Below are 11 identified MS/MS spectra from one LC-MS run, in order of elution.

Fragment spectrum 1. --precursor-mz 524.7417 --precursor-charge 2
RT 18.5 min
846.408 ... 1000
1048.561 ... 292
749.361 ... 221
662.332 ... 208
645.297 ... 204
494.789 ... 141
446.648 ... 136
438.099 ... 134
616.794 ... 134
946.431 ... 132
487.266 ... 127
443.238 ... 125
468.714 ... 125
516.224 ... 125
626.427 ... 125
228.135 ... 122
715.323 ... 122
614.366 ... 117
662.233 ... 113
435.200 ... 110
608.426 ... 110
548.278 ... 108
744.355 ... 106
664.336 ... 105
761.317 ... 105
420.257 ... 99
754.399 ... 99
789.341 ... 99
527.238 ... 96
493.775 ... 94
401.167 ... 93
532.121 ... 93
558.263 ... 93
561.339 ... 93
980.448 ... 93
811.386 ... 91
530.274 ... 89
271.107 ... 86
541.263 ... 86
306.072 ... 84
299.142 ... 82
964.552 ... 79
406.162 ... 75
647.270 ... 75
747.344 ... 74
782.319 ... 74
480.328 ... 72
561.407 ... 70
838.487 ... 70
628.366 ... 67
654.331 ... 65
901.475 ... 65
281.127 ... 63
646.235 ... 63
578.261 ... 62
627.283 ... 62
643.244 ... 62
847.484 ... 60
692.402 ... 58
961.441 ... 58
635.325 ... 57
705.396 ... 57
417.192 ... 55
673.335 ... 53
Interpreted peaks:
435.200,y3+ +EMR
548.278,y4+ +I
662.332,y5+ +N
749.361,y6+ +S
846.408,y7+ +P
961.441,y8+ +D
417.192,y3-H2O+
530.274,y4-H2O+
645.297,y5-NH3+
516.224,parent-NH3++
541.263,internal PSNIE
Proposed peptide: SDPSNIEMR (confident)
Molecular formula: C41H69N13O17S; Error: +3.2 ppm

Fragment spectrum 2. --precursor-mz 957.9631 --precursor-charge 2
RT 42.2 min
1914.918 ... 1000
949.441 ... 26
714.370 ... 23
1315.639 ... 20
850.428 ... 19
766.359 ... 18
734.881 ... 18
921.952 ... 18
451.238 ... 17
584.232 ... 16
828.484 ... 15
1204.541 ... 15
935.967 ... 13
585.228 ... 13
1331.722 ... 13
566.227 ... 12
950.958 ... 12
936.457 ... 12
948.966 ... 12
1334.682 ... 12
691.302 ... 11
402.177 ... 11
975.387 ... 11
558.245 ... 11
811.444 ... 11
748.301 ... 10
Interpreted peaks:
714.370,y6+
734.881,y12++
584.232,b5+
975.387,b8+ +YNN
566.227,b5-H2O+
948.966,parent-H2O++
949.441,parent-NH3++
1914.918,parent+
Proposed peptide: TDTEHYNNIILNENPK (probable)
Molecular formula: C82H127N23O30; Error: -0.1 ppm

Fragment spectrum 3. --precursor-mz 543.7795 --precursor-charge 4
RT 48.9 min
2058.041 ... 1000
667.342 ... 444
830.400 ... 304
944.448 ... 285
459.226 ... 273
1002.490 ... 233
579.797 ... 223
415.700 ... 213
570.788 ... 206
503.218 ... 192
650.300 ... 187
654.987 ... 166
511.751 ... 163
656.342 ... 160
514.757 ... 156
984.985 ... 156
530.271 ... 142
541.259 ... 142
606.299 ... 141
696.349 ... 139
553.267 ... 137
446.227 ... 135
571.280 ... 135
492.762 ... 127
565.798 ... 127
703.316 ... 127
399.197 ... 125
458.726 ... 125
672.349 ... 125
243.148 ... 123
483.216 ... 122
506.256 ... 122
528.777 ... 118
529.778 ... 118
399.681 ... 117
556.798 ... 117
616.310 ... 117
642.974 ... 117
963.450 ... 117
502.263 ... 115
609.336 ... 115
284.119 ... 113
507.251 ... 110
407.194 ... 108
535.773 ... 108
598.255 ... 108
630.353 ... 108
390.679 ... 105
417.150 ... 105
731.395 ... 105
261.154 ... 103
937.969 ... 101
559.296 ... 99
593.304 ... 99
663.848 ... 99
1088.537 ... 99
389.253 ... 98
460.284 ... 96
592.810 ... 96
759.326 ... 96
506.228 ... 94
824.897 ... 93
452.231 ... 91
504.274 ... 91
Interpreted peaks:
261.154,y2+ +NK
389.253,y3+ +K
504.274,y4+ +D
667.342,y5+ +Y
830.400,y6+ +Y
415.700,y6++
1002.490,y8+ +TA
696.349,y11++ +EFL
507.251,y12+++ +Q
407.194,y6-NH3++
Proposed peptide: LPADKQQEFLTAYYDKNK (probable)
Molecular formula: C99H150N24O31; Error: -0.5 ppm

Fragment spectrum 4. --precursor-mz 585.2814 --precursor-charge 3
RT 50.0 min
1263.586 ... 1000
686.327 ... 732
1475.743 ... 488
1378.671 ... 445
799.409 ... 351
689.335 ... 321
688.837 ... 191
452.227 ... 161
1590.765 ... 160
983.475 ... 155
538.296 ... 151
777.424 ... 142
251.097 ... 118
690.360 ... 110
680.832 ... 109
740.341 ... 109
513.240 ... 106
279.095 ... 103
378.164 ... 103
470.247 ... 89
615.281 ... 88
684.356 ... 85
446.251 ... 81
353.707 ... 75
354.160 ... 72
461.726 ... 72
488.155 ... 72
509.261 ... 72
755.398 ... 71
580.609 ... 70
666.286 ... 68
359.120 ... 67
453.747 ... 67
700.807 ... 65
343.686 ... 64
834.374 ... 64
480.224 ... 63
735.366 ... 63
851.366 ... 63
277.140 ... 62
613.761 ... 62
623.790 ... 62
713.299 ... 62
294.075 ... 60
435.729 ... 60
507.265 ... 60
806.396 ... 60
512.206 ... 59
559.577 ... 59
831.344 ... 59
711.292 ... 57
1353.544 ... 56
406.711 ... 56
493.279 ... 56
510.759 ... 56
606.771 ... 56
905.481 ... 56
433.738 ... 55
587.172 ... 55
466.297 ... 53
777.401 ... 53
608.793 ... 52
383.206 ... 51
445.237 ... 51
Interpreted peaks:
777.424,y6+
905.481,y7+ +Q
510.759,y8++ +D
1263.586,y11+ +GAD
688.837,y12++ +L
1475.743,y13+ +V
1590.765,y14+ +D
279.095,b2+ +YD
378.164,b3+ +V
623.790,y11-NH3++
831.344,b8-H2O+
359.120,internal DDQ
689.335,y12++ isotope
Proposed peptide: YDVLGADDQEMELKK (confident)
Molecular formula: C75H120N18O28S; Error: -0.9 ppm

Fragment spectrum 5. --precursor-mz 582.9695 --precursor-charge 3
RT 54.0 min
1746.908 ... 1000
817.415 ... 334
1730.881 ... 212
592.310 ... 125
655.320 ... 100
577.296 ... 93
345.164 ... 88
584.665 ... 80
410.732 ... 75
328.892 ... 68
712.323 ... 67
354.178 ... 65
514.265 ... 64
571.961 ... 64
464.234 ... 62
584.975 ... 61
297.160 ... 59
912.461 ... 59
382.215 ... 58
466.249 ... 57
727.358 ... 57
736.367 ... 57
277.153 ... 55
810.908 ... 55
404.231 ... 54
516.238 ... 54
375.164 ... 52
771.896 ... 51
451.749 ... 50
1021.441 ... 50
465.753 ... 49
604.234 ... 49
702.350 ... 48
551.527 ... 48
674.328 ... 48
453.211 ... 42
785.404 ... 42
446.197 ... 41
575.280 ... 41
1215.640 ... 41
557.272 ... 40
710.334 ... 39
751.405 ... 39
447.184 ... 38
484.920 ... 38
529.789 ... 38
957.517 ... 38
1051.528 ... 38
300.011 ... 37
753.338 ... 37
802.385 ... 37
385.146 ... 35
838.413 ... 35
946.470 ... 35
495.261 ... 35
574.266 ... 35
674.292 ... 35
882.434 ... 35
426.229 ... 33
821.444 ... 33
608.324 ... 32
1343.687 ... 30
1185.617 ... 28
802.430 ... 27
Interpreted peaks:
495.261,y4+
592.310,y5+ +P
817.415,y7+ +PQ
529.789,y9++ +IQ
736.367,y12++ +EFH
802.430,b6+
465.753,b7++ +Q
514.265,b8++ +P
575.280,y5-NH3+
702.350,y6-H2O+
464.234,y8-H2O++
727.358,y12-H2O++
785.404,b6-NH3+
912.461,b7-H2O+
577.296,parent-NH3+++
1746.908,parent+
354.178,internal QPQ
557.272,internal PQPSF
Proposed peptide: KFEFHIQPQPSFNK (confident)
Molecular formula: C83H119N21O21; Error: -1.3 ppm

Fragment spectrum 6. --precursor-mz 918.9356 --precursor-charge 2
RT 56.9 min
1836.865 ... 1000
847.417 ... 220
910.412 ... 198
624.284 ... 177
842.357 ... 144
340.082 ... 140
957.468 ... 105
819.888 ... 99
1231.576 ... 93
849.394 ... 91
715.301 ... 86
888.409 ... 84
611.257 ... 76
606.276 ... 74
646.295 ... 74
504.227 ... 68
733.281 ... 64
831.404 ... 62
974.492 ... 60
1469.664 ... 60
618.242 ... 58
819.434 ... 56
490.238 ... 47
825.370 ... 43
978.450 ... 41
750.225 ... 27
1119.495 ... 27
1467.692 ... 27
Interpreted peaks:
606.276,y5+
847.417,y7+ +QL
978.450,y8+ +M
646.295,b7+
1231.576,b12+
910.412,parent-NH3++
1836.865,parent+
Proposed peptide: AGAGNFQNVMQLDNTEK (probable)
Molecular formula: C76H121N23O28S; Error: +5.1 ppm

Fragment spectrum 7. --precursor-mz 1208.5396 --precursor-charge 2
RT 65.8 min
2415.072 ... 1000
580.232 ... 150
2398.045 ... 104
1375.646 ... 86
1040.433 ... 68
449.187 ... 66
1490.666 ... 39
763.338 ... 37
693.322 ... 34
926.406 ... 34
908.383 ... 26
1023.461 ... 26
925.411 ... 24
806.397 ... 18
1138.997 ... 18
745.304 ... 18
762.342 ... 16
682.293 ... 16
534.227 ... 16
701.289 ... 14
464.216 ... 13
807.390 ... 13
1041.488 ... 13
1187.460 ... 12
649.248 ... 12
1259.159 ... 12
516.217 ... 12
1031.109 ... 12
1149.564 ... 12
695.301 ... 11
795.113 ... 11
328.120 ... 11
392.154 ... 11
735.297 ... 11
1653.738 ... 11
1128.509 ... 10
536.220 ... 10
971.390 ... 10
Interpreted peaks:
449.187,y3+ +NC(+57.02)R
580.232,y4+ +M
693.322,y5+ +I
806.397,y6+ +I
1149.564,y9+ +TNQ
1375.646,y11+ +PE
1490.666,y12+ +D
1653.738,y13+ +Y
534.227,b5+
649.248,b6+ +D
762.342,b7+ +I
925.411,b8+ +Y
1040.433,b9+ +D
1128.509,y18-NH3++
516.217,b5-H2O+
745.304,b7-NH3+
908.383,b8-NH3+
2415.072,parent+
392.154,internal NNY
763.338,b7+ isotope
926.406,b8+ isotope
Proposed peptide: AANNYDIYDPETNQIIMNC(+57.02)R via the M+1 peak (probable)
Molecular formula: C101H155N29O36S2

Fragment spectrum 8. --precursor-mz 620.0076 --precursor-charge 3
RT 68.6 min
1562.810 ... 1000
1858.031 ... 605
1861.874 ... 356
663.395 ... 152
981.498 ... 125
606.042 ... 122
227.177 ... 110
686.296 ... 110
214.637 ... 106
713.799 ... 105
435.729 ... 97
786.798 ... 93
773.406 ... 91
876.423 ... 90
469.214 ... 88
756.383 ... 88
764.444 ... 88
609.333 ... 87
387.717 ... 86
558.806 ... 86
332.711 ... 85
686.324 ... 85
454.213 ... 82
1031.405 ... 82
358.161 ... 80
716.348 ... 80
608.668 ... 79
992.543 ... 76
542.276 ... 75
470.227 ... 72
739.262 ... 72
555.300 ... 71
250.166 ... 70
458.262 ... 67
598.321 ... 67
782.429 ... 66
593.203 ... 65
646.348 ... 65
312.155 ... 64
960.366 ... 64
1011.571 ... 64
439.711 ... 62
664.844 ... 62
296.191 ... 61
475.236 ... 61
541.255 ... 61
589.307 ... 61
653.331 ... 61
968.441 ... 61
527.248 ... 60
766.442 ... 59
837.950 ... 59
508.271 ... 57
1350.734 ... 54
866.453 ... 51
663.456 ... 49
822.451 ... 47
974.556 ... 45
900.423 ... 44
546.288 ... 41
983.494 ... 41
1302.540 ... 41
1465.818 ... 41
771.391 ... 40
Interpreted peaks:
663.395,y5+
764.444,y6+ +T
992.543,y8+ +DI
1350.734,y12+
1562.810,y14+ +PD
296.191,b3+ +VPV
508.271,b5+ +PD
866.453,b9+
981.498,b10+ +D
974.556,y8-H2O+
773.406,y14-NH3++
822.451,y15-H2O++
312.155,internal VPD
Proposed peptide: VPVPDGSLTDITFNVKR (probable)
Molecular formula: C83H136N22O26; Error: +0.7 ppm

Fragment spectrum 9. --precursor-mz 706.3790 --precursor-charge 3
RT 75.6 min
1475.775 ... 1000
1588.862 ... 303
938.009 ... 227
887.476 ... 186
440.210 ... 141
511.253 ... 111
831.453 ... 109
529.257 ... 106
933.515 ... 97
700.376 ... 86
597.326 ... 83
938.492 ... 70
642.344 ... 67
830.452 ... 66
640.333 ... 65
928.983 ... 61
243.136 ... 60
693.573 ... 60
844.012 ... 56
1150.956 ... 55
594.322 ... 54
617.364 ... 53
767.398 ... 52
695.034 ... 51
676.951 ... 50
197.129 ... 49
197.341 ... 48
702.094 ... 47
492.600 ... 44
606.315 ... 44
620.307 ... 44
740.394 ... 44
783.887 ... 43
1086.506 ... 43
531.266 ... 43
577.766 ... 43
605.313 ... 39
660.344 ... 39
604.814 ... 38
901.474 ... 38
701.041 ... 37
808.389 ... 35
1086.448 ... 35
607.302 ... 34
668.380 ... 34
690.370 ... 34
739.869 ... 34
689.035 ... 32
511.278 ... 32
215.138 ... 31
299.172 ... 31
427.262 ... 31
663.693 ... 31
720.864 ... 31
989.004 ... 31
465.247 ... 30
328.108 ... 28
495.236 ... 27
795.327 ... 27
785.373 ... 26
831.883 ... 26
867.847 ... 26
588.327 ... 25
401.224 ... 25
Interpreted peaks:
808.389,y8+
604.814,y11++ +MLR
640.333,y12++ +A
1475.775,y14+ +PV
1588.862,y15+ +L
830.452,y16++ +A
887.476,y17++ +N
938.009,y18++ +T
243.136,b2+ +EI
529.257,b5+ +TNA
642.344,b6+ +L
928.983,y18-H2O++
440.210,b4-H2O+
511.253,b5-H2O+
215.138,a2+
700.376,parent-H2O+++
197.129,internal PV
299.172,internal NAL
605.313,y11++ isotope
Proposed peptide: EITNALPVAMLRPFSSAGSR (probable)
Molecular formula: C92H153N27O28S; Error: +2.5 ppm

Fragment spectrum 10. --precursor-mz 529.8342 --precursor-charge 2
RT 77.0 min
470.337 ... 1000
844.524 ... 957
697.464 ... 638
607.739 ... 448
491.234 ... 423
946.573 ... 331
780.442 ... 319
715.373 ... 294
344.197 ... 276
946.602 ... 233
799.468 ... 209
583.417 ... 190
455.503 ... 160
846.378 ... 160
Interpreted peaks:
470.337,y4+
583.417,y5+ +I
697.464,y6+ +N
844.524,y7+ +F
799.468,b7+
344.197,b3-H2O+
Proposed peptide: ITFNIPILK (confident)
Molecular formula: C52H87N11O12; Error: +0.3 ppm

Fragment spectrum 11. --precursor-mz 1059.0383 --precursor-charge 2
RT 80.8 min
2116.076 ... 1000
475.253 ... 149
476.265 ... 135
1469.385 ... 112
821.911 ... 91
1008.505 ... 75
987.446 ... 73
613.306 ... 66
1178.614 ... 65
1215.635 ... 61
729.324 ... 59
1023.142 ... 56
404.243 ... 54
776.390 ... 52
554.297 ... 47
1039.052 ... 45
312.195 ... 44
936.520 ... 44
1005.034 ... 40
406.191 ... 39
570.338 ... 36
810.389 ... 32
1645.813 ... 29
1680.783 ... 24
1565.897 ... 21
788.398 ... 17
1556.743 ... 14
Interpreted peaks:
570.338,y4+
1008.505,y8+
1178.614,y10+ +GL
821.911,y14++
312.195,b3+ +TPL
475.253,b4+ +Y
776.390,b7+ +PFG
554.297,b5-H2O+
Proposed peptide: TPLYPFGYGLSYTSFIYK (probable)
Molecular formula: C106H145N19O27; Error: +3.0 ppm

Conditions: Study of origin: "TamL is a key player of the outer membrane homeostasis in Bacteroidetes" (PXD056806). Taxonomy: Flavobacterium johnsoniae. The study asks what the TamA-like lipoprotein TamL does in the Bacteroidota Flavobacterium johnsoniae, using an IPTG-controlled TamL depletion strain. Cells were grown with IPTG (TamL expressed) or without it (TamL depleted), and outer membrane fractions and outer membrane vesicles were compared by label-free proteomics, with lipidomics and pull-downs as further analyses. Sample conditions: medium: CYE medium. Digestion protease: trypsin. Run on timsTOF Pro.